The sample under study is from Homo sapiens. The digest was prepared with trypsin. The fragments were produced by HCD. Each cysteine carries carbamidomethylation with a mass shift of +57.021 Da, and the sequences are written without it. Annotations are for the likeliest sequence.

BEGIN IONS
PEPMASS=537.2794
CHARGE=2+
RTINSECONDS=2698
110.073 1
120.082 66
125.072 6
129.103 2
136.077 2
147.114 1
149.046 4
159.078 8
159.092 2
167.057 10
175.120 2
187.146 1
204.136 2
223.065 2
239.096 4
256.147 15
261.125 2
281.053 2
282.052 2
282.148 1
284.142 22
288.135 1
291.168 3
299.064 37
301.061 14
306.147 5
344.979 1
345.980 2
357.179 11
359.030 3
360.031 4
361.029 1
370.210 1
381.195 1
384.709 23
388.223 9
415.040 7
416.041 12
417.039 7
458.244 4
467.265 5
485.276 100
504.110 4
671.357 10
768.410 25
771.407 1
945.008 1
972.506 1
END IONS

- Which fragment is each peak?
    147.114 y1
  204.136 y2
  291.168 y3
  388.223 y4
  485.276 y5
  671.357 y6
  768.410 y7
  384.709 y7²⁺
  458.244 y8²⁺
  972.506 y9
  159.078 b2
  306.147 b3
  129.103 y1-H2O
  370.210 y4-H2O
  467.265 y5-H2O
  288.135 b3-H2O
  256.147 int PW-CO
  282.148 int PPS
  284.142 int PW
  381.195 int PWP
  120.082 immonium F
  159.092 immonium W

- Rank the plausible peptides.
  TGFPWPPSGK
Certainty: secure, 99%
Other contenders: none in contention